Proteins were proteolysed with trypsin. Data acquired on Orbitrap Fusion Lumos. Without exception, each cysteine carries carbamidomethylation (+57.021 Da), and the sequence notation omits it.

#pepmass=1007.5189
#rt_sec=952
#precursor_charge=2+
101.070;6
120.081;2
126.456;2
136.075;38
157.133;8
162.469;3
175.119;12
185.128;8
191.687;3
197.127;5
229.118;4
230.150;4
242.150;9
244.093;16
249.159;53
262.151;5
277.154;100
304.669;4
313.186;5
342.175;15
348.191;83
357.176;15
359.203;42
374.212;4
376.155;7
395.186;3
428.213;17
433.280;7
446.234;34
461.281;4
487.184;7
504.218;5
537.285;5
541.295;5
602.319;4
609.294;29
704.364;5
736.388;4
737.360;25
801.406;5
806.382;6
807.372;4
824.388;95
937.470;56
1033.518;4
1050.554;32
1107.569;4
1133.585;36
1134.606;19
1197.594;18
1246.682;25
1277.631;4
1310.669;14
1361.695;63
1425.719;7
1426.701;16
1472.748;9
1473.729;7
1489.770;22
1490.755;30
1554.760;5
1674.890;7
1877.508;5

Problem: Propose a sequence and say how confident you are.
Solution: YLALQDLM[Oxidation]LLSQYSPSR
Confidence: 99%

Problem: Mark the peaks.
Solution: 175.119 (y_1+ +R); 262.151 (y_2+ +S); 359.203 (y_3+ +P); 446.234 (y_4+ +S); 609.294 (y_5+ +Y); 737.360 (y_6+ +Q); 824.388 (y_7+ +S); 937.470 (y_8+ +L); 1050.554 (y_9+ +L); 1197.594 (y_10+ +M[Oxidation]); 1310.669 (y_11+ +L); 1425.719 (y_12+ +D); 277.154 (b_2+ +YL); 348.191 (b_3+ +A); 461.281 (b_4+ +L); 704.364 (b_6+ +QD); 342.175 (y_3-NH3+); 806.382 (y_7-H2O+); 807.372 (y_7-NH3+); 1033.518 (y_9-NH3+); 1133.585 (y_10-CH4SO+); 1246.682 (y_11-CH4SO+); 1361.695 (y_12-CH4SO+); 1489.770 (y_13-CH4SO+); 249.159 (a_2+); 433.280 (a_4+); 157.133 (int. LA-CO); 185.128 (int. LA); 229.118 (int. DL); 242.150 (int. LQ); 244.093 (int. QD); 313.186 (int. ALQ); 357.176 (int. LQD); 374.212 (int. LM[Oxidation]L); 376.155 (int. DLM[Oxidation]); 428.213 (int. ALQD); 101.070 (imm. Q); 136.075 (imm. Y)

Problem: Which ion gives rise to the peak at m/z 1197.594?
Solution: The ion observed at m/z 1197.594 is y_10+. It represents the last 10 residues (MLLSQYSPSR), charge 1+.

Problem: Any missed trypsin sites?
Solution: No.